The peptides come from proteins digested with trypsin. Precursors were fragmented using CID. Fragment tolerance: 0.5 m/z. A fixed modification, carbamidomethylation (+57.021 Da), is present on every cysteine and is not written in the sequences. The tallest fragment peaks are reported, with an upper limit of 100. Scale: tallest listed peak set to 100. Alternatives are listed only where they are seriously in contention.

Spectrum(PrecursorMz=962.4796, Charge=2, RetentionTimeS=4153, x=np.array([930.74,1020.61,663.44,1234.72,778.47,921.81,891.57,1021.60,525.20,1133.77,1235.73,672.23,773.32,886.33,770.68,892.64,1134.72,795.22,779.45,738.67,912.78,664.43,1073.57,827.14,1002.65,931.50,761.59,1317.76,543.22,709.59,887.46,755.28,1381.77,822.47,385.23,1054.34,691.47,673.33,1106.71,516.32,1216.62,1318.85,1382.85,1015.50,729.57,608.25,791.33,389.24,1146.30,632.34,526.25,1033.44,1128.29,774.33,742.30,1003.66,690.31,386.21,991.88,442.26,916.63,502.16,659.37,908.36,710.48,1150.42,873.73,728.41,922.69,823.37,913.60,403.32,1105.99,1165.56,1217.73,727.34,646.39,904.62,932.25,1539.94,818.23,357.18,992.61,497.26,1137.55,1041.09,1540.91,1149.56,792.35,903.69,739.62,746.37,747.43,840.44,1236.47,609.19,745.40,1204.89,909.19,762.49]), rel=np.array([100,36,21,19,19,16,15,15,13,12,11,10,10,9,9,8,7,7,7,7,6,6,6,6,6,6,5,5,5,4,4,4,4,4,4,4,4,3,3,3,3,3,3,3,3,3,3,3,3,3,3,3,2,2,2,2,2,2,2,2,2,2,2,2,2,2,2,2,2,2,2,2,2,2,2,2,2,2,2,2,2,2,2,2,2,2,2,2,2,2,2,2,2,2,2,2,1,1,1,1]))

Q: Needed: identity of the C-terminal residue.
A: Lysine, written K.

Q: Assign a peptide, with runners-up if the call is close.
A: [Gln->pyro-Glu]-QCIGTM[Oxidation]TIEIDFLQKK
Certainty: confident, 99%
Runners-up: none

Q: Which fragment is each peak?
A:
403.32  y3
516.32  y4
663.44  y5
778.47  y6
891.57  y7
1020.61  y8
1133.77  y9
1234.72  y10
1381.77  y11
691.47  y11++
770.68  y13++
827.14  y14++
442.26  b4
543.22  b5
690.31  b6
791.33  b7
1033.44  b9
1002.65  y8-H2O
525.20  b5-H2O
672.23  b6-H2O
773.32  b7-H2O
886.33  b8-H2O
1015.50  b9-H2O
664.43  y5 isotope
779.45  y6 isotope
792.35  b7 isotope
892.64  y7 isotope
1021.60  y8 isotope
1134.72  y9 isotope
1235.73  y10 isotope
1382.85  y11 isotope